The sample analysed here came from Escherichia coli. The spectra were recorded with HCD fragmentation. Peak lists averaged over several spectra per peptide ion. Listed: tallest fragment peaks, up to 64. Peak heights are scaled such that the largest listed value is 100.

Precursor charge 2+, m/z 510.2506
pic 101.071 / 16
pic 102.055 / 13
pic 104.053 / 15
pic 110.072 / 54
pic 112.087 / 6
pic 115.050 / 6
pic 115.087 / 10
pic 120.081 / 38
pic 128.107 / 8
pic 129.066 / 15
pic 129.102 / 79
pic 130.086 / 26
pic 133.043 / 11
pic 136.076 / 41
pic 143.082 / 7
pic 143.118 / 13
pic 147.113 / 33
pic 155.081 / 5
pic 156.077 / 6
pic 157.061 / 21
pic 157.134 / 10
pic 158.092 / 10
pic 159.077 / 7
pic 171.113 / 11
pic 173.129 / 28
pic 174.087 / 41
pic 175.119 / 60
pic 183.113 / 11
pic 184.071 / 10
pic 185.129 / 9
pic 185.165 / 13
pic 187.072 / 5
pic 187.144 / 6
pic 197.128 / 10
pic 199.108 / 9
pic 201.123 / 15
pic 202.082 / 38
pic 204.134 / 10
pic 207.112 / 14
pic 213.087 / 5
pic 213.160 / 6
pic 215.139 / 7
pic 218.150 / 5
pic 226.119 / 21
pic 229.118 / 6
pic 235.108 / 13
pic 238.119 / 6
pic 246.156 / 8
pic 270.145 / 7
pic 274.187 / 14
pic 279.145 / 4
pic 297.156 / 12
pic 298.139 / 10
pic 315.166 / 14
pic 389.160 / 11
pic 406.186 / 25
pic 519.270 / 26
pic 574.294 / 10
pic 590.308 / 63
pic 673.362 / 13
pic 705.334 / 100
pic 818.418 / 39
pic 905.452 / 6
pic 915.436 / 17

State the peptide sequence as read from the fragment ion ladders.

The precursor at m/z 510.2506 with charge 2+ has a neutral mass of 1018.487 Da.

y series, C-terminal residue first, counted from water plus a proton (19.018):
y1 175.119: +156.101 = R
y2 246.156: +71.037 = A
y? 406.186: +160.030 = maybe C + G; order not shown
y? 519.270: +113.084 = L/I
y? 590.308: +71.038 = A
y? 705.334: +115.026 = D
y? 818.418: +113.084 = L/I
y? 905.452: +87.034 = S
What remains between the final y ion and the whole peptide (MH+)? 114.04 = N

The b-ion series, read from the N-terminus, with a start of 1.007 (one proton):
b2 202.082: +201.075 = maybe N + S; order not shown
b3 315.166: +113.084 = L/I

Together the steps give NSLDAL[160.030]AR, with each open stretch written as its mass. Each L may be isoleucine.

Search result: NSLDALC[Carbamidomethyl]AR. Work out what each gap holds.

The gap of 160.030 is C[Carbamidomethyl], calculated 160.031.
Peptide mass: 1018.487 Da (calculated).

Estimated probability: 99%
Peaks accounted for:
112.09	imm(R-17)
133.04	imm(C(cam))
158.09	y(1)-17
174.09	a(2)
175.12	y(1)
184.07	b(2)-18
202.08	b(2)
246.16	y(2)
297.16	b(3)-18
298.14	b(3)-17
315.17	b(3)
389.16	y(3)-17
406.19	y(3)
519.27	y(4)
590.31	y(5)
705.33	y(6)
818.42	y(7)
905.45	y(8)